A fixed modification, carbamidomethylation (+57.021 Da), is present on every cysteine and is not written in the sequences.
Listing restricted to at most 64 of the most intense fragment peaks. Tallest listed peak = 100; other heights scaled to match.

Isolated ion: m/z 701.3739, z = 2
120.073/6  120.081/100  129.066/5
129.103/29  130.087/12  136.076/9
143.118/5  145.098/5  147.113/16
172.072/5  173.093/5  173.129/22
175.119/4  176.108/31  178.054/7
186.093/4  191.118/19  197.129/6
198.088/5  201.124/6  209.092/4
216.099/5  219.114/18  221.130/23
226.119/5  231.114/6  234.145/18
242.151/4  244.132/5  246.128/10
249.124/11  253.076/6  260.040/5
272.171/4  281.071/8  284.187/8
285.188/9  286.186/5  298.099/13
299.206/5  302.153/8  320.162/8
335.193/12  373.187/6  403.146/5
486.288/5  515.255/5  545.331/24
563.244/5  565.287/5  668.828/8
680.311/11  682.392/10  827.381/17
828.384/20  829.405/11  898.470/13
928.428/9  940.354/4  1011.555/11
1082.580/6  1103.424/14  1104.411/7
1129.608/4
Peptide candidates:
  FATALSEHPITSK (0.99)
Chemical formula: C63H100N16O20
Monoisotopic mass: 1400.7300 Da
Precursor error: +2.3 ppm
Cleavages seen: 9 of 12
Order not fixed by the main ion series: F1-A2, S6-E7, P9-I10
Peak labels: 120.081 (imm F), 129.103 (y1-H2O), 130.087 (y1-NH3), 147.113 (y1), 191.118 (a2), 219.114 (b2), 226.119 (int ATA-H2O), 234.145 (y2), 244.132 (int ATA), 302.153 (b3-H2O), 320.162 (b3), 335.193 (y3), 373.187 (b4-H2O), 545.331 (y5), 682.392 (y6), 898.470 (y8), 1011.555 (y9), 1082.580 (y10)

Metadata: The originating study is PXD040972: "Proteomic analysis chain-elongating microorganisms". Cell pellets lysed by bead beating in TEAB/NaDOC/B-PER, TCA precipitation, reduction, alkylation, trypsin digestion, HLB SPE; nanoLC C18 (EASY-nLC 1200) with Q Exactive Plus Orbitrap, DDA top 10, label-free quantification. Experimental condition: organism: Clostridium kluyveri-dominated enrichment culture; material: cell pellet; medium: mineral medium. Digestion: trypsin. How were the ions fragmented? By HCD.